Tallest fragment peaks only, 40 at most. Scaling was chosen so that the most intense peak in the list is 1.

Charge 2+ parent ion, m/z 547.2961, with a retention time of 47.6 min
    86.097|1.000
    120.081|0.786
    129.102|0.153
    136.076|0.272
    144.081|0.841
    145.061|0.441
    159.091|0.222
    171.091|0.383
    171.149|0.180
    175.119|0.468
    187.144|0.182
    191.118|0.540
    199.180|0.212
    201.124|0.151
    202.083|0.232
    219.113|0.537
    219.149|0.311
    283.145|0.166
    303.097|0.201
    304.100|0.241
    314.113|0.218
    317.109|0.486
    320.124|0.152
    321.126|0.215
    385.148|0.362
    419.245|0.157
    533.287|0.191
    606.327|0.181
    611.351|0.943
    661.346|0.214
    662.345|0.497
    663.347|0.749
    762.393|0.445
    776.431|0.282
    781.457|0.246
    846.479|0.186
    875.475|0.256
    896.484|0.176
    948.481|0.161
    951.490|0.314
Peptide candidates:
1) AFLTQLMNR (0.99)
Molecular formula: C48H80N14O13S; Calculated mass: 1092.5750 Da; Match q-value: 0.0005; Source protein: Splicing factor 3A subunit 1 (PSYICH_LOCUS733, A0A9P0G7E9); Residues: 162-170; Order taken from the database: A1-F2, L6-N8
Labelled peaks: 86.097 L/I immonium; 120.081 F immonium; 191.118 a(2); 219.113 b(2); 175.119 y(1); 762.393 y(6); 875.475 y(7); 661.346 y(5); 533.287 y(4)

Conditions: The origin of the sample is Psylliodes chrysocephalus. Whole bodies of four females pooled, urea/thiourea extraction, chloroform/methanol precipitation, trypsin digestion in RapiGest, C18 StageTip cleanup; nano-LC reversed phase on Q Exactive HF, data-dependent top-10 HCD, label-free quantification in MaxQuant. Experimental condition: material: whole body, adult females (pool of 4). Enzyme used for proteolysis: trypsin. Frag. method: HCD.